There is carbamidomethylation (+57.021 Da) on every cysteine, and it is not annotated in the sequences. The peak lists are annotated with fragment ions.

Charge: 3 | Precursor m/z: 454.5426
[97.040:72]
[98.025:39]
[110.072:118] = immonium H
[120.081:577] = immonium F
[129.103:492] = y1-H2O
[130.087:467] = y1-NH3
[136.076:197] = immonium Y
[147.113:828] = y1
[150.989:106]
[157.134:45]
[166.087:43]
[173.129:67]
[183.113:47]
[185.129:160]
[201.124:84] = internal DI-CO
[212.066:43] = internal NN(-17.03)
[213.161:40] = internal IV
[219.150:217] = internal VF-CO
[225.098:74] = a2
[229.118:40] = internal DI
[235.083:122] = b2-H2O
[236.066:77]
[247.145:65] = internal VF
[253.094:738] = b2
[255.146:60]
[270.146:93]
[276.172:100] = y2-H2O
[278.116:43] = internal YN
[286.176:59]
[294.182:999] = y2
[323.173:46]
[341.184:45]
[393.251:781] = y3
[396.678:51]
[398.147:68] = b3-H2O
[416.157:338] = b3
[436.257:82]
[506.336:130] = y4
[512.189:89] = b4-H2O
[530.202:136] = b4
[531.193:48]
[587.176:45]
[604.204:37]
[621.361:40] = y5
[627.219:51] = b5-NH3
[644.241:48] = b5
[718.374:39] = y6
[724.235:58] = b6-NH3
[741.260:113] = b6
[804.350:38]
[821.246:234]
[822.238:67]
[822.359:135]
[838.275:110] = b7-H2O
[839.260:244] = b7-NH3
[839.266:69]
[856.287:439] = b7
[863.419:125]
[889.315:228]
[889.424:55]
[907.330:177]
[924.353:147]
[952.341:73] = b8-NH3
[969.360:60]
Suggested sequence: DHYNNN(-17.03)DIVFK [70%] / DHYNN(-17.03)NDIVFK [5%]
Too few site-determining ions to place the modification firmly.
Neutral mass: 1360.606 Da

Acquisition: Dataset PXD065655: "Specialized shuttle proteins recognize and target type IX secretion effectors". The sample originates from Flavobacterium johnsoniae. Recorded for this sample: strain: CJ1827 (streptomycin-resistant derivative of ATCC 17061); material: cell lysate; medium: Casitone Yeast Extract (CYE); extract: anti-GFP co-immunoprecipitation after DSSO cross-linking. Protein digestion was performed with trypsin. Instrument = Q Exactive Plus. Fragment m/z values are singly charged equivalents where a charge could be assigned, and as recorded otherwise.